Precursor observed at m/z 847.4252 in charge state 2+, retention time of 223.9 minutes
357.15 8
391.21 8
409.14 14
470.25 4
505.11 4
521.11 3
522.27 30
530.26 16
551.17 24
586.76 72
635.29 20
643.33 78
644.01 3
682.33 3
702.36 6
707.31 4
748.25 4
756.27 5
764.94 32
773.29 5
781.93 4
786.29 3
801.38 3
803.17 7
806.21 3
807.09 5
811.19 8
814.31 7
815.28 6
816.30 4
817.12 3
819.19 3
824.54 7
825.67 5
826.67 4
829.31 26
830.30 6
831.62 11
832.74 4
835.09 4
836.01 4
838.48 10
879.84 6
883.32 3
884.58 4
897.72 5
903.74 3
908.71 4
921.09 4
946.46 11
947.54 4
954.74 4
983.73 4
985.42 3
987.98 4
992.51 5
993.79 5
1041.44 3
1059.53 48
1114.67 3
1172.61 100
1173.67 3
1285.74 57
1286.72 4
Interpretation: [+229.1629]-QQSEEDLLLQDF
Conf.: 99%
Modifications: a TMT 6/10/11-plex tag on the N-terminus | Mass error: -3.0 ppm | Explained intensity: 43% | Cleavages seen: 5 of 11 | Taxon: Rattus norvegicus | Neutral mass: 1692.836 Da | Order not fixed by the main ion series: Q1-E4, E5-D6, Q10-F12
Annotated peaks:
m/z 391.21: y3-H2O
m/z 409.14: y3
m/z 522.27: y4
m/z 635.29: y5
m/z 702.36: b4
m/z 814.31: b5-NH3
m/z 838.48: p-H2O++
m/z 946.46: b6
m/z 947.54: b6 isotope
m/z 992.51: y8
m/z 1041.44: b7-H2O
m/z 1059.53: b7
m/z 1172.61: b8
m/z 1173.67: b8 isotope
m/z 1285.74: b9
m/z 1286.72: b9 isotope

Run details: Sample organism: Rattus norvegicus. Conditions of this sample: strain: Han Wistar (RjHan:WI); time: 12 weeks on diet; diet: CDAA and CSAA animals mixed in one TMT plex. Protein cleavage by trypsin. The spectra come from Orbitrap Fusion Lumos, and fragmentation was by CID. Expect fragment mass errors of up to 0.5 m/z.